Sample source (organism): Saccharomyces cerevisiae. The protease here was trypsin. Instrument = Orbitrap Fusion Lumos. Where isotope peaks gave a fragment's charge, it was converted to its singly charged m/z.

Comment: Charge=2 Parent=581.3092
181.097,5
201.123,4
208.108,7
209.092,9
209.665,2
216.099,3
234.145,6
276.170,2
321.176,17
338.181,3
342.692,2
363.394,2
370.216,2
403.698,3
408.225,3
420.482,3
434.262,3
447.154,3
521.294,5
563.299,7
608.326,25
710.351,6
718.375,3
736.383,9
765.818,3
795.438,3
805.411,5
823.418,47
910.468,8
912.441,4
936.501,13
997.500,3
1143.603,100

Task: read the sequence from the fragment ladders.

In neutral form, the 2+ precursor at m/z 581.3092 has a mass of 1160.604 Da.

Start at 19.018 (water plus a proton) and follow the y series from the C-terminus:
y2 234.145: +215.127 = a gap that may be K + S (this step gives no order)
y3 321.176: +87.031 = S
y4 434.262: +113.086 = L/I
y5 521.294: +87.032 = S
y6 608.326: +87.032 = S
y7 736.383: +128.057 = Q
y8 823.418: +87.035 = S
y9 936.501: +113.083 = L/I
Going from the last y ion to the whole peptide (MH+): 225.11 = a gap that may be P + Q (this step gives no order)

Sequence with mass gaps: <gap 225.11>LSQSSLS<gap 215.127>. L is written for L/I.

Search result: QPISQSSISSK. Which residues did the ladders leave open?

225.11: QP, 225.111 by calculation
215.127: SK, 215.127 by calculation
Whole peptide: calculated 1160.604 Da, measured 1160.604.

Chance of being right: 0.99
Annotated peaks: 823.418 (y8), 608.326 (y6), 321.176 (y3), 936.501 (y9), 209.092 (b2-NH3), 736.383 (y7), 910.468 (b9-H2O), 208.108 (b2-H2O), 234.145 (y2), 710.351 (b7-H2O), 805.411 (y8-H2O), 521.294 (y5), 201.123 (IS internal), 997.500 (b10-H2O), 434.262 (y4), 718.375 (y7-H2O), 408.225 (b4-H2O), 216.099 (SQ internal), 403.698 (y8-NH3++)